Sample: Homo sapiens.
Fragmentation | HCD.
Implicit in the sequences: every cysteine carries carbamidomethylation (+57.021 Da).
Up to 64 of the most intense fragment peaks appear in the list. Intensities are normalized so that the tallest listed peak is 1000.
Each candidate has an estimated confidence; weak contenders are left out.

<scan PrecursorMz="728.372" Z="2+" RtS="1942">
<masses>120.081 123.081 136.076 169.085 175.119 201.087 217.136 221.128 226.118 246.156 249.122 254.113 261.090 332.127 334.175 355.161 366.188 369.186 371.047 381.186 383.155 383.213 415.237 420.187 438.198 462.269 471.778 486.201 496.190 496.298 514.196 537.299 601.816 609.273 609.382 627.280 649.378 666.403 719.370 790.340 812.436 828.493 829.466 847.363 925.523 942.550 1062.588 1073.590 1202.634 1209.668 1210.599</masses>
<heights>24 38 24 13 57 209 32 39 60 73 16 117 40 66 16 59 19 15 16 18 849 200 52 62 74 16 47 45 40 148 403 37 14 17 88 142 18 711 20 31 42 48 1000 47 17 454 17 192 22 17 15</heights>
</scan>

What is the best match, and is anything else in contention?
[-17.0265]-QAAEMLYGLIHAR - 99%

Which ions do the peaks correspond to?
y1 at 175.119, y2 at 246.156, y3 at 383.213, y4 at 496.298, y5 at 609.382, y6 at 666.403, y7 at 829.466, y7^2 at 415.237, y8 at 942.550, y8^2 at 471.778, y9 at 1073.590, y9^2 at 537.299, y10 at 1202.634, y10^2 at 601.816, b3 at 254.113, b4 at 383.155, b5 at 514.196, b6 at 627.280, b7 at 790.340, b8 at 847.363, b11 at 1210.599, y3-17 at 366.188, y6-17 at 649.378, y7-17 at 812.436, y8-17 at 925.523, b5-18 at 496.190, b6-18 at 609.273, a3 at 226.118, a4 at 355.161, a5 at 486.201, p-18^2 at 719.370, int. AE at 201.087, int. EM at 261.090, int. AEM at 332.127, int. LYG at 334.175, Y immonium at 136.076

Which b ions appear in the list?
b3, b4, b5, b6, b7, b8 and b11.

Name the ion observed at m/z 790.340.
The peak at m/z 790.340 is assigned to b7, which represents the first 7 residues (QAAEMLY), charge 1+.

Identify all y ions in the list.
y1, y2, y3, y4, y5, y6, y7, y8, y9 and y10.

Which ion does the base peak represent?
The peak at m/z 829.466 comes from y7, that is, the last 7 residues (YGLIHAR), charge 1+.